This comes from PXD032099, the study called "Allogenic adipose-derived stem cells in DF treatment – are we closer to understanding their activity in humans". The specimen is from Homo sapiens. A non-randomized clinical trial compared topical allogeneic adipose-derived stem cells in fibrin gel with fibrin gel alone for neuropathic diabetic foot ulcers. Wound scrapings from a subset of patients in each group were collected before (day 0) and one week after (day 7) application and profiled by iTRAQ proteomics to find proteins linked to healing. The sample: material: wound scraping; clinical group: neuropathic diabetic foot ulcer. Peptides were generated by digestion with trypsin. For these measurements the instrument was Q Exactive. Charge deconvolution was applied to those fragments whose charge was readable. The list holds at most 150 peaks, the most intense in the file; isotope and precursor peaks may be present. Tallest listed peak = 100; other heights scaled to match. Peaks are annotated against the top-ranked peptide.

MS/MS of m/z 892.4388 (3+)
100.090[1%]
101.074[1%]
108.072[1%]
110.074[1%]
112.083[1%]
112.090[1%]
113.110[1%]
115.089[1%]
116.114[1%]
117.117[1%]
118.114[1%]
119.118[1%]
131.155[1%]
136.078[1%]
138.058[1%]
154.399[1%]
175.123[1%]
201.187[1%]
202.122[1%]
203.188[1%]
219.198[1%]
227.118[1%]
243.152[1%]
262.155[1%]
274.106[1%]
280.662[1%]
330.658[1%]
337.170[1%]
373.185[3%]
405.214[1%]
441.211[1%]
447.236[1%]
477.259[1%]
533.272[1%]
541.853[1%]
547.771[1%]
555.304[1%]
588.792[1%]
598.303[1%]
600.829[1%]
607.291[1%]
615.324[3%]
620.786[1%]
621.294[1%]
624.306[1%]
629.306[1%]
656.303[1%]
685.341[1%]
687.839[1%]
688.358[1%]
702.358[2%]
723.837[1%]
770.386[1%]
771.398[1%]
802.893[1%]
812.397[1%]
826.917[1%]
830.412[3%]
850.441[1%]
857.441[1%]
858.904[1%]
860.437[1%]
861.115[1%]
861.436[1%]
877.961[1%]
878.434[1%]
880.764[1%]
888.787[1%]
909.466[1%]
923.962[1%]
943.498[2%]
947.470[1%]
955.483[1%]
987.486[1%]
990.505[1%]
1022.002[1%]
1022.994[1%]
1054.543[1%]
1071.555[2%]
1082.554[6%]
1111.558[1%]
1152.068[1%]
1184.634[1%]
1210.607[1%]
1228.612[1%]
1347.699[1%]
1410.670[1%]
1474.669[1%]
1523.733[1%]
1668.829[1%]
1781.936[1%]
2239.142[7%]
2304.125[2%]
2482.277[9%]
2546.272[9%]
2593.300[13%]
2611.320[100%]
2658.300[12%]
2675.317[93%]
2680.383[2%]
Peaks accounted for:
110.074	imm H
113.110	reporter ion
116.114	reporter ion
117.117	reporter ion
118.114	reporter ion
119.118	reporter ion
136.078	imm Y
262.155	y2
373.185	b3
447.236	y4
598.303	y6-NH3
607.291	b5
615.324	y6
620.786	b10-NH3++
629.306	b10++
656.303	b11-NH3++
685.341	y7-NH3
702.358	y7
802.893	b13++
812.397	y8-H2O
830.412	y8
850.441	b7
943.498	y9
947.470	b8
987.486	b16++
1022.002	b17-H2O++
1054.543	y10-NH3
1071.555	y10
1152.068	y20++
1184.634	y11
1347.699	y12
1474.669	b12-NH3
1668.829	b14-CH4SO
2239.142	y20-CH4SO
2482.277	y22-CH4SO
2546.272	y22
2675.317	parent
Leading candidate: ESRPHSRPYM[Oxidation]AYLQIQSPAGQSR
Estimated confidence: 0.55
Lower-ranked matches: ESRPHSRP[Oxidation]YMAYLQIQSPAGQSR, probability 0.15; ESRP[Oxidation]HSRPYMAYLQIQSPAGQSR, probability 0.15
Protein: Cathepsin G (CTSG, P08311)
Position in protein: 26-48
Taxon: Homo sapiens
Observed mass: 2674.295 Da